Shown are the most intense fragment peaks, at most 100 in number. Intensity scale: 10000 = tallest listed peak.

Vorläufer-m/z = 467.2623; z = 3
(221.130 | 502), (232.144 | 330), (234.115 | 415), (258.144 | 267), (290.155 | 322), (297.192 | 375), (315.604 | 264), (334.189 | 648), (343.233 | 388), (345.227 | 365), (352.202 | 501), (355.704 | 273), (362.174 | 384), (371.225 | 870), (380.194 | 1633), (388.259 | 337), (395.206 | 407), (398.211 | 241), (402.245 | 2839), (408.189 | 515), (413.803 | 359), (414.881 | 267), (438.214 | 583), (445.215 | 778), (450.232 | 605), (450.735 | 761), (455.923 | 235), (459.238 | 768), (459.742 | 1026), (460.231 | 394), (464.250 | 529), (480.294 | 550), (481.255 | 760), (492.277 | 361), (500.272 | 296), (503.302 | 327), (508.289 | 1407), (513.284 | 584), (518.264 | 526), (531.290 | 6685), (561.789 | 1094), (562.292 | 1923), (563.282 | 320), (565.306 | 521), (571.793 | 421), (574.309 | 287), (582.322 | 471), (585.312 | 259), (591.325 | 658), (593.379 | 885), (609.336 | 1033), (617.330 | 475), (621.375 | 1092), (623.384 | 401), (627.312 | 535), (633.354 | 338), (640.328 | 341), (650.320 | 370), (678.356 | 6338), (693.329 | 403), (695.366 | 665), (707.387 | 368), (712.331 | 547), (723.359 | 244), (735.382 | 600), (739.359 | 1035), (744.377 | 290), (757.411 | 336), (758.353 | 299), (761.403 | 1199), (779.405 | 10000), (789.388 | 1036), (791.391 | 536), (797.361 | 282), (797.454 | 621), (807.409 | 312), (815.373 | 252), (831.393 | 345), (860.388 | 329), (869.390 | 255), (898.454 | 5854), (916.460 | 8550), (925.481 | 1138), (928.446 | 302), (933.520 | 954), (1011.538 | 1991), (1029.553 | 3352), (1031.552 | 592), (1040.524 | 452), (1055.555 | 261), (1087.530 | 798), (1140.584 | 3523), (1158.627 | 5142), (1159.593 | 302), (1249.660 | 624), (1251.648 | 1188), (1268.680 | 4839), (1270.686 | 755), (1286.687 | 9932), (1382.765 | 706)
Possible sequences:
#1 IKEIHTFEGLGR | toss-up, 50%
#2 IKELHTFEGLGR | toss-up, 50%
Peak annotations, assuming the first: {"y7": 779.405, "y11": 1286.687, "y8": 916.460, "y5": 531.290, "y6": 678.356, "y8-18": 898.454, "y11-18": 1268.680, "y10-18": 1140.584, "y9": 1029.553, "y4": 402.245, "y9-18": 1011.538, "EIH internal": 380.194, "KEIH internal": 508.289, "y7-18": 761.403, "b5": 621.375, "a5": 593.379, "b3": 371.225, "y5-18": 513.284, "a3": 343.233, "y3": 345.227, "y2": 232.144, "KE internal": 258.144, "b9": 1055.555}

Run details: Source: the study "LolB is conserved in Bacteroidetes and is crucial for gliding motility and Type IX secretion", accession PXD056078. The sample comes from Flavobacterium johnsoniae. The proteins underwent trypsin digestion. Analysis was carried out on timsTOF Pro.